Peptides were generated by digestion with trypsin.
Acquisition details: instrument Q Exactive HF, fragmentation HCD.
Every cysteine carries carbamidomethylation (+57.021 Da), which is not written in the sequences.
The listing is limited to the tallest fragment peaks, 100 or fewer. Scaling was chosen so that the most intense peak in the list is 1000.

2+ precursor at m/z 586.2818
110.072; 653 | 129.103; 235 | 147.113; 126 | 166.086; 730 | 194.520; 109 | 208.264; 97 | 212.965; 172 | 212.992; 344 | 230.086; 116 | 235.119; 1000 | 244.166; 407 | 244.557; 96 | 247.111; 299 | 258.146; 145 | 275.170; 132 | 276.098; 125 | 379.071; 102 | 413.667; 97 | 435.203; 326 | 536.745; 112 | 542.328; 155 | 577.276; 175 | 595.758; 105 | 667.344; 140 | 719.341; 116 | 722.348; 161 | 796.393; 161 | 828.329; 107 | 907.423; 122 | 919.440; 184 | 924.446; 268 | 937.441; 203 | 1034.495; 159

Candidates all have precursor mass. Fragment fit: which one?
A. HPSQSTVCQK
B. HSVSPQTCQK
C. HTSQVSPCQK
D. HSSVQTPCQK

The answer is A.

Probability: 0.99
Interpreted peaks:
110.072 imm H
129.103 y1-H2O
147.113 y1
235.119 b2
258.146 y2-NH3
275.170 y2
435.203 y3
577.276 parent-H2O++
719.341 b7-H2O
722.348 y6
919.440 y8-H2O
937.441 y8
1034.495 y9